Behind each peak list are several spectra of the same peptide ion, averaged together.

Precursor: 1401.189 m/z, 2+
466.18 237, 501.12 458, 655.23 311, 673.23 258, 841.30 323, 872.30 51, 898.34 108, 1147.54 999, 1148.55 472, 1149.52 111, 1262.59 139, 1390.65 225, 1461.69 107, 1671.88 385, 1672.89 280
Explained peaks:
mz,ion
501.12,b4
655.23,b6-18
673.23,b6
841.30,b7-18
898.34,b8-18
1147.54,y9
1148.55,y9 13C
1262.59,y10
1390.65,y12
1461.69,y13
1671.88,y15
1672.89,y15 13C
Peptide: (ac)-M(ox)DPVATWGLTPLAGADPEIYDLLER
Assignment confidence: 90%
Theoretical neutral mass: 2800.3629 Da

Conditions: The sample analysed here came from Zea mays. Acquired with HCD fragmentation. The fragment scans are low resolution (about ±0.5 m/z).